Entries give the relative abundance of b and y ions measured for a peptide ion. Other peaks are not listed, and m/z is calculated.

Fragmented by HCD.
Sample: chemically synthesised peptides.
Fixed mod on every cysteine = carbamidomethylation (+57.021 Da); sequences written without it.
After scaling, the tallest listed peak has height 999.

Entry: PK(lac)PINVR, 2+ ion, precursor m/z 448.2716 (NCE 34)
175.119 99 y1
274.187 12 y2
298.176 118 b2
299.687 23 y5^2+
388.230 27 y3
395.229 1 b3
399.745 22 y6^2+
501.314 34 y4
508.313 4 b4
598.367 999 y5
622.356 5 b5
721.424 2 b6
798.483 110 y6

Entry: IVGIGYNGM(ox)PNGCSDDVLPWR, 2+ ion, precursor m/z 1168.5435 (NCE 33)
175.119 510 y1
213.160 155 b2
270.181 277 b3
458.251 999 y3
571.335 393 y4
670.404 232 y5
785.430 176 y6
1147.520 191 y9
1204.542 138 y10

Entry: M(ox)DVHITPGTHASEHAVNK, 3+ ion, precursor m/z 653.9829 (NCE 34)
147.113 167 y1
261.156 999 y2
263.070 339 b2
360.224 178 y3
362.138 612 b3
496.749 421 y9^2+
499.197 601 b4
553.258 255 b10^2+
568.320 187 y5
612.281 468 b5
624.310 514 y12^2+
674.834 542 y13^2+
713.329 446 b6
784.395 715 y7
800.862 282 b15^2+
855.432 725 y8
968.451 254 b9
1247.613 198 y12
1348.660 204 y13

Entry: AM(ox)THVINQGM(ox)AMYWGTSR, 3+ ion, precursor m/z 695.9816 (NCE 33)
175.119 390 y1
219.080 67 b2
262.151 77 y2
363.199 117 y3
392.195 79 b7^2+
420.220 574 y4
457.186 68 b4
484.735 328 b9^2+
556.255 210 b5
558.252 184 b10^2+
606.299 638 y5
669.339 196 b6
769.363 999 y6
783.382 191 b7
900.403 448 y7
911.440 86 b8
968.462 307 b9
971.440 583 y8
1118.476 96 y9

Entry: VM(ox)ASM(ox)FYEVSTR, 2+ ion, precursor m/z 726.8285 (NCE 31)
175.119 999 y1
247.111 434 b2
318.148 515 b3
363.199 430 y3
405.180 33 b4
462.267 199 y4
524.742 21 y8^2+
552.216 58 b5
568.258 181 y9^2+
591.310 449 y5
754.373 357 y6
901.441 419 y7
991.390 72 b8
1090.458 20 b9
1135.509 228 y9
1206.546 402 y10

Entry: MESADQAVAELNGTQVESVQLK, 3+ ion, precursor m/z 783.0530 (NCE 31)
147.113 999 y1
244.166 74 y4^2+
260.197 218 y2
261.090 626 b2
348.122 148 b3
352.203 32 y6^2+
388.255 340 y3
465.766 24 y8^2+
487.324 210 y4
534.186 154 b5
574.356 287 y5
601.822 21 y11^2+
658.364 39 y12^2+
662.245 34 b6
703.398 825 y6
733.282 413 b7
802.467 836 y7
832.351 250 b8
903.388 167 b9
907.486 7 y17^2+
930.525 283 y8
1031.573 75 y9
1032.430 201 b10
1088.595 283 y10
1145.514 10 b11
1202.638 186 y11
1315.722 50 y12
1316.579 7 b13
1417.626 8 b14
1444.764 47 y13

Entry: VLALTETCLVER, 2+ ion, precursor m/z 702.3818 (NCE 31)
175.119 665 y1
213.160 999 b2
284.197 680 b3
304.162 135 y2
403.230 64 y3
504.245 67 y8^2+
516.314 63 y4
676.345 122 y5
728.419 9 b7
777.392 402 y6
888.450 129 b8
906.435 349 y7
1001.534 64 b9
1007.483 837 y8
1100.602 12 b10
1120.567 312 y9
1191.604 459 y10
1304.688 40 y11

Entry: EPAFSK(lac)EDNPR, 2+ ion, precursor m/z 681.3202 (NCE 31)
175.119 379 y1
227.103 146 b2
272.172 436 y2
298.140 141 b3
386.215 213 y3
415.704 87 y6^2+
459.220 124 y7^2+
501.242 228 y4
532.754 54 y8^2+
616.799 63 y10^2+
630.284 537 y5
830.400 343 y6
917.432 999 y7
1064.501 318 y8
1135.538 194 y9
1187.521 5 b10
1232.591 9 y10